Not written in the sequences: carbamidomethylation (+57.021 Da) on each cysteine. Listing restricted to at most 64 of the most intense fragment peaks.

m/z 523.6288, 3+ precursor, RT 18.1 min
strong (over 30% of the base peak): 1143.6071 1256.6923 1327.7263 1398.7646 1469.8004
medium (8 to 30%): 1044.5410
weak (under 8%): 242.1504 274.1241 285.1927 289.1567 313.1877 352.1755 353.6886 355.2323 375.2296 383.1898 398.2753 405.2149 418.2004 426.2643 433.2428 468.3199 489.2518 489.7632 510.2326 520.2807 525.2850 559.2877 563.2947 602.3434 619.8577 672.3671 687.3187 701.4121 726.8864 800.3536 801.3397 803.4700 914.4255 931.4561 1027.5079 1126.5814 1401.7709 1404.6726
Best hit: VAAALVLLDREEGGR
Confidence in the match: 99%
Bonds covered: 11 of 14; Protein: Orotate phosphoribosyltransferase (pyrE, B2UPP1); Residues: 153-167; Observed mass: 1567.865 Da; Order not shown by the fragments: L8-D9, G13-R15
Interpreted peaks: b3 (242.1504), y5^2 (274.1241), a4 (285.1927), y3 (289.1567), b4 (313.1877), y6^2 (352.1755), AALV internal (355.2323), a5 (398.2753), y4 (418.2004), b5 (426.2643), y10-18^2 (563.2947), y14-17^2 (726.8864), y7-18 (800.3536), y7-17 (801.3397), y8-17 (914.4255), y8 (931.4561), y9-17 (1027.5079), y9 (1044.5410), y10-17 (1126.5814), y10 (1143.6071), y11 (1256.6923), y12 (1327.7263), y13 (1398.7646), y14 (1469.8004)

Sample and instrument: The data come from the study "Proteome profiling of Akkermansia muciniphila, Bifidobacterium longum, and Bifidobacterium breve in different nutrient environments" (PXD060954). The sample under study is from Akkermansia muciniphila ATCC BAA-835. Conditions of this sample: strain: ATCC BAA-835; treatment: monoculture; medium: BHI base medium; material: cell pellet; time: 24 h. Proteolysis: trypsin. Acquired on timsTOF Pro.